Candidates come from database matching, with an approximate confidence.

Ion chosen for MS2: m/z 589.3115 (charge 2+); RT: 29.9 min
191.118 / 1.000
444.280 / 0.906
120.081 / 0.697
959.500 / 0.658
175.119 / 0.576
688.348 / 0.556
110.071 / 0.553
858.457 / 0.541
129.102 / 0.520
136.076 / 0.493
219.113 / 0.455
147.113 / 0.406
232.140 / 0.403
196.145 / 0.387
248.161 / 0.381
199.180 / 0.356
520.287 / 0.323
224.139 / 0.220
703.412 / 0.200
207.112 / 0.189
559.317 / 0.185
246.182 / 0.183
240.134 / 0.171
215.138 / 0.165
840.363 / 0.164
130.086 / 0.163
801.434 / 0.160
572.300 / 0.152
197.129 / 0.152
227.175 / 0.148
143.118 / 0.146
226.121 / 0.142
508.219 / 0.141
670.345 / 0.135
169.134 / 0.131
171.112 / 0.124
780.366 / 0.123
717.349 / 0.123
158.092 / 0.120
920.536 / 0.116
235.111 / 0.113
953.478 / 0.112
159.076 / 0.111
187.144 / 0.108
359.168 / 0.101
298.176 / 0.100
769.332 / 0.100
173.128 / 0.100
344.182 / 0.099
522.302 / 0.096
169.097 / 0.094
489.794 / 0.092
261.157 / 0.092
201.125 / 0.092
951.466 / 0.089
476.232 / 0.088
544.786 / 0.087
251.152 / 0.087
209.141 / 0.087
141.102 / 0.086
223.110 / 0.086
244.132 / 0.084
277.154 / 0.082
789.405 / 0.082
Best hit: AFTGIEDPVTK
Estimated confidence: firm
PTMs: none
Calculated monoisotopic mass: 1176.6027 Da
Explained intensity: 53%
Bond coverage: 8 of 10
Taxon: Bos taurus
Neutral mass: 1176.608 Da
Order taken from the database: A1-F2, P8-V9
Peak identities:
| m/z | ion |
|---|---|
| 147.113 | y1 |
| 248.161 | y2 |
| 444.280 | y4 |
| 559.317 | y5 |
| 688.348 | y6 |
| 801.434 | y7 |
| 858.457 | y8 |
| 959.500 | y9 |
| 219.113 | b2 |
| 129.102 | y1-H2O |
| 130.086 | y1-NH3 |
| 670.345 | y6-H2O |
| 544.786 | y10-H2O^2+ |
| 359.168 | b4-H2O |
| 191.118 | a2 |
| 143.118 | internal GI-CO |
| 159.076 | internal TG |
| 169.134 | internal PV-CO |
| 171.112 | internal GI |
| 173.128 | internal VT-CO |
| 197.129 | internal PV |
| 201.125 | internal VT |
| 298.176 | internal PVT |
| 120.081 | imm(F) |

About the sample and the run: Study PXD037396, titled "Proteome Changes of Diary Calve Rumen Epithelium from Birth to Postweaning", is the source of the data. Organism of origin: Bos taurus. The enzyme used for digestion was trypsin. Mass spectrometer: Q Exactive HF. Fragmentation method: HCD.